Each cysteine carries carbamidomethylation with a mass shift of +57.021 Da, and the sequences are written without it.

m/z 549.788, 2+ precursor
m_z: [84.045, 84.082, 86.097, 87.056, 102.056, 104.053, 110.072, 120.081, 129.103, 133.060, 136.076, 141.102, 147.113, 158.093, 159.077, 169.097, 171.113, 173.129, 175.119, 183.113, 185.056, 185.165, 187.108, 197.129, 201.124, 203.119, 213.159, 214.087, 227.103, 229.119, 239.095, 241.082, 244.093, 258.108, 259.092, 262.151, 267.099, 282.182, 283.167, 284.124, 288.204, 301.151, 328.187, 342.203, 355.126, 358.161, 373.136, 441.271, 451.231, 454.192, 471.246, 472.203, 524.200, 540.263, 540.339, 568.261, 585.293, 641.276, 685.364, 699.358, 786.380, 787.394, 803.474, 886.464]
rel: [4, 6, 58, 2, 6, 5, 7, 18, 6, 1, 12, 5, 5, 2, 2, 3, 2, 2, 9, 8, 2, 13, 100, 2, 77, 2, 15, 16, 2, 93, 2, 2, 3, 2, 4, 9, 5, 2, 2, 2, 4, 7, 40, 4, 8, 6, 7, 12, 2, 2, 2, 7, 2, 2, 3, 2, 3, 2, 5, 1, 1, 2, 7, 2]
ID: DLVIVEENPA
Probability: 99%
Elemental formula: C48H79N11O18; Calculated mass: 1097.5605 Da; Explained intensity: 74%; Cleavages seen: 6 of 9; Protein match: DUF1330 domain-containing protein (Pden_0599, A1AZL7); Protein positions: 87-96; Species: Paracoccus denitrificans; Order taken from the database: D1-L2, P9-A10
Peaks accounted for:
immonium E-H2O 84.045
immonium L/I 86.097
immonium N 87.056
immonium E 102.056
y2-H2O 169.097
int. LV-CO 185.165
y2 187.108
a2 201.124
int. LV 213.159
b2 229.119
int. EE-H2O 241.082
int. EN 244.093
int. EE 259.092
y3-NH3 284.124
y3 301.151
b3 328.187
int. IVE 342.203
int. EEN-H2O 355.126
int. VEE 358.161
int. EEN 373.136
b4 441.271
int. IVEE 471.246
int. VEEN 472.203
b5 540.339
y6-NH3 641.276

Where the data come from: Sample organism: Paracoccus denitrificans PD1222. Experimental condition: strain: PD1222; material: cells; time: mid-exponential phase; extract: SDS lysate, tryptic peptides (SP3). Digested with trypsin. Measured on Q Exactive.